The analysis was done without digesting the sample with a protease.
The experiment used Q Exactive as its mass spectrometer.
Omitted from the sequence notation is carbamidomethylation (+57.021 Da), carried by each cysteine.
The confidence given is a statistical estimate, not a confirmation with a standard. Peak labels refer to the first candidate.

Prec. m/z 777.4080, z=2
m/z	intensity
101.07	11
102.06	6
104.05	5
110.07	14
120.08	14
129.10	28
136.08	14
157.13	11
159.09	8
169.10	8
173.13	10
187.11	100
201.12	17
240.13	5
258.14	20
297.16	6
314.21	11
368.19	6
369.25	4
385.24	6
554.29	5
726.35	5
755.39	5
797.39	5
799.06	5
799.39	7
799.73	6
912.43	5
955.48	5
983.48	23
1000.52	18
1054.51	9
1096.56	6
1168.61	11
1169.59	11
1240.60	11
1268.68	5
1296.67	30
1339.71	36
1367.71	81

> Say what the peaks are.
mz,ion
187.11,y2
258.14,y3
554.29,y6
1240.60,y12
201.12,b2
314.21,b3
385.24,b4
1000.52,b9
1168.61,b11
1296.67,b12
1367.71,b13
169.10,y2-18
240.13,y3-18
368.19,y4-18
173.13,a2
1268.68,a12
1339.71,a13
297.16,PAQ internal
102.06,imm(E)
159.09,imm(W)

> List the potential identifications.
SLIAWGRESPAQAPA
Confidence: 0.99
Competing matches: none found

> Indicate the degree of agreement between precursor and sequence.
Calculated m/z: 777.4072; error: +1.1 ppm.

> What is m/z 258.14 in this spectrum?
The peak at m/z 258.14 belongs to y3, i.e. the last 3 residues (APA), charge 1+.

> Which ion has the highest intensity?
Peak m/z 187.11 -> y2: the last 2 residues (PA), charge 1+.

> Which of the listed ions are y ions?
y2, y3, y6 and y12.